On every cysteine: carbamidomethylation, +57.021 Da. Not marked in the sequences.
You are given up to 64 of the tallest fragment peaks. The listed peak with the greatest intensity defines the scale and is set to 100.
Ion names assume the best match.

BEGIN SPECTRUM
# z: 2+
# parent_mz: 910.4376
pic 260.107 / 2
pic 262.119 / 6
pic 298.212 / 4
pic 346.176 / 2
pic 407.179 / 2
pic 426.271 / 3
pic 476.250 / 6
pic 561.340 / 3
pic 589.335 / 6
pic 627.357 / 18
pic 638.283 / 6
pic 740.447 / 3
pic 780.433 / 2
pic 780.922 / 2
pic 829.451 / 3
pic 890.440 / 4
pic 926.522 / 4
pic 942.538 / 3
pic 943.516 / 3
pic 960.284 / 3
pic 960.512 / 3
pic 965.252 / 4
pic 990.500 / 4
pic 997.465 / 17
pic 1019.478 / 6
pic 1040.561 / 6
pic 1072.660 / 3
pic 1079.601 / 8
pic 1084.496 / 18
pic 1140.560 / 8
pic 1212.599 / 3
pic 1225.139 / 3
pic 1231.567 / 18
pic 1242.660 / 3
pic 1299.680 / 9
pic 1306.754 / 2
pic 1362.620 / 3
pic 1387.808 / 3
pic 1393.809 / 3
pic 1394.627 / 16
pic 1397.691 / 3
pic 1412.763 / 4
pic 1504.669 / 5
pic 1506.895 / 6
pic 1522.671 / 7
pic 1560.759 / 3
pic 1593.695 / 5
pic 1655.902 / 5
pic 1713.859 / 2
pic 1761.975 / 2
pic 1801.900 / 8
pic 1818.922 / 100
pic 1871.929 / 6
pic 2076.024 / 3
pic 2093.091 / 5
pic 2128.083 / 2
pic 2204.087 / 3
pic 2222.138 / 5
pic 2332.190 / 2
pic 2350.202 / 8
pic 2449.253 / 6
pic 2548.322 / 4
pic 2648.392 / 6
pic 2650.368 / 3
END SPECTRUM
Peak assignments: 890.440 is y8, 1019.478 is y9, 1362.620 is y12, 1522.671 is y13, 1593.695 is y14, 298.212 is b3, 1504.669 is y13-H2O
What it could be:
1. IIACDDLEDAAEMVVR (confidence 65%)
Precursor neutral mass: 1818.861 Da

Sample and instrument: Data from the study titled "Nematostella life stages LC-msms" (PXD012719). The sample originates from Nematostella vectensis. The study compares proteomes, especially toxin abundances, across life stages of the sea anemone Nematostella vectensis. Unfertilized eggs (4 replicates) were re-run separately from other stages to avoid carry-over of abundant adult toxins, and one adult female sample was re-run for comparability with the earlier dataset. Digestion: trypsin. Data were collected on Q Exactive. The software merged each recognised isotope cluster into one peak at charge 1.